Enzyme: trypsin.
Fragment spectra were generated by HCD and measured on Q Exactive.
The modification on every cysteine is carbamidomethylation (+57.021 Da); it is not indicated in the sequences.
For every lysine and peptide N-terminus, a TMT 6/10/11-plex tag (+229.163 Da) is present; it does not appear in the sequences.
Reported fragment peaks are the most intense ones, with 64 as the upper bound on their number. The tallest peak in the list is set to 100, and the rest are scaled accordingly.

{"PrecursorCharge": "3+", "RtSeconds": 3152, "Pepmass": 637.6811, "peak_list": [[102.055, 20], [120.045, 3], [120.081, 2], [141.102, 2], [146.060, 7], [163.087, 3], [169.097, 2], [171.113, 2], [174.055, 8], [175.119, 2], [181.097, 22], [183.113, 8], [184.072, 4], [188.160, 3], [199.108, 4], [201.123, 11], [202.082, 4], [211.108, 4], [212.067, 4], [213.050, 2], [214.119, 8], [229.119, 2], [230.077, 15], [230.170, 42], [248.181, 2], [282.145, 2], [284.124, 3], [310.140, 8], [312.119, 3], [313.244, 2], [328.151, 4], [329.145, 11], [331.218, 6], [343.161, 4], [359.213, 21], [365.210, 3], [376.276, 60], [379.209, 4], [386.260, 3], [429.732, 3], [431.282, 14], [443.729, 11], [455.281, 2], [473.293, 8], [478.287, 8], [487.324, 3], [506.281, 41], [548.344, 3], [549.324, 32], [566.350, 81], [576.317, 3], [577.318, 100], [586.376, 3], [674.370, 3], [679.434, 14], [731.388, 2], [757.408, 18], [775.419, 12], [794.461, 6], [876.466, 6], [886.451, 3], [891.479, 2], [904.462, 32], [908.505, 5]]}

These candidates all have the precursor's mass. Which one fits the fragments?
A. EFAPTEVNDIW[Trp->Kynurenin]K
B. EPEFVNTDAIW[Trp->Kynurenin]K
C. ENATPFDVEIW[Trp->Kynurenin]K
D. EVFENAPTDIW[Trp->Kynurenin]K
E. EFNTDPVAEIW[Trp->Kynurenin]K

Option A. Tally of matched b and y ions: 11 for A, 4 for B, 4 for C, 5 for D and 5 for E.

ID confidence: 0.90
Matched peaks:
m/z 102.055: E immonium
m/z 120.081: F immonium
m/z 141.102: int. AP-CO
m/z 169.097: int. AP
m/z 171.113: int. PT-CO
m/z 181.097: int. PT-H2O
m/z 199.108: int. PT
m/z 201.123: int. EV-CO
m/z 202.082: int. ND-CO
m/z 211.108: int. EV-H2O
m/z 214.119: int. VN
m/z 229.119: int. EV
m/z 230.077: int. ND
m/z 230.170: cleaved tag
m/z 310.140: int. PTE-H2O
m/z 328.151: int. PTE
m/z 329.145: int. VND
m/z 331.218: a1
m/z 343.161: int. EVN
m/z 359.213: b1
m/z 376.276: y1
m/z 478.287: a2
m/z 506.281: b2
m/z 548.344: y2-H2O
m/z 549.324: a3
m/z 566.350: y2
m/z 577.318: b3
m/z 674.370: b4
m/z 679.434: y3
m/z 757.408: b5-H2O
m/z 775.419: b5
m/z 794.461: y4
m/z 876.466: a6
m/z 886.451: b6-H2O
m/z 891.479: y5-NH3
m/z 904.462: b6
m/z 908.505: y5